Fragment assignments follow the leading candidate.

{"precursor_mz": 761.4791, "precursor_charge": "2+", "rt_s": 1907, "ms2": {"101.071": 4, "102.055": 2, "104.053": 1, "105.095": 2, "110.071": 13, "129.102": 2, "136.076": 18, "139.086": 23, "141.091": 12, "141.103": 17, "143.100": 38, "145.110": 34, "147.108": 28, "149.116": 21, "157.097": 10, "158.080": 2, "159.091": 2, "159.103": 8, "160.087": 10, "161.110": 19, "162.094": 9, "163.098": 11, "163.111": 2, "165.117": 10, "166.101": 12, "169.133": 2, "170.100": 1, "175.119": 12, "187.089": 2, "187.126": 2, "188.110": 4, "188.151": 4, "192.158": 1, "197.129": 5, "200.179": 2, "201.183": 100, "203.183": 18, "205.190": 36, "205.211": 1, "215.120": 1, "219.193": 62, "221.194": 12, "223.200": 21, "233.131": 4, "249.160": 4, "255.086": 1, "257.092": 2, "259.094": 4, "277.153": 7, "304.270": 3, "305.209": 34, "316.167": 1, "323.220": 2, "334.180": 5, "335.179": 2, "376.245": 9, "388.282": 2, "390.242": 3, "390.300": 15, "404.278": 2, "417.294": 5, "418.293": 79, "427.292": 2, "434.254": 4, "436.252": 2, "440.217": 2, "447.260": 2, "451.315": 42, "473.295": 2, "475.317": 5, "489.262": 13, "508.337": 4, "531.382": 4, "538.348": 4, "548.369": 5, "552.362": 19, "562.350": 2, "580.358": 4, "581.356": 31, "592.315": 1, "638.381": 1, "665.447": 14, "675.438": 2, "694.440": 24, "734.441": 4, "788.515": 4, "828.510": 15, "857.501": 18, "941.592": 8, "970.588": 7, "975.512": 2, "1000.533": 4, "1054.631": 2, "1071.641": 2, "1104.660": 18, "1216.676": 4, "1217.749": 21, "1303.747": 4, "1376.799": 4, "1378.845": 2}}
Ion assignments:
451.315  y1 +K[+304.2054]
552.362  y2 +T
665.447  y3 +L
828.510  y4 +Y
941.592  y5 +L
1104.660  y6 +Y
418.293  b1 +[+304.2054]-I
581.356  b2 +Y
694.440  b3 +L
857.501  b4 +Y
970.588  b5 +L
1071.641  b6 +T
390.300  a1
440.217  internal YLY
136.076  Imm-Y
305.209  tag ion
Sequences that fit:
* [+304.2054]-IYLYLTK[+304.2054] (confidence 0.99)
Elemental formula: C60[13C]14H120N14[15N]2O17; Calculated monoisotopic mass: 1520.9428 Da; Precursor mass error: +0.6 ppm; Share of listed intensity explained: 32%; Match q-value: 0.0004; Taxon: Acanthochromis polyacanthus; Residues whose order the peaks leave open: none

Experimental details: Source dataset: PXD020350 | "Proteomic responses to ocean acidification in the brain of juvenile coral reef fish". Organism of origin: Acanthochromis polyacanthus. Sample conditions: material: whole brain; time: juvenile, 5 weeks old; extract: protein, tryptic peptides, SCX fractionated; mixed channels: control and elevated CO2 (short-term, long-term, inter-generational) for sensitive and tolerant parental phenotypes. Proteolytic enzyme: trypsin. Instrument | Q Exactive HF.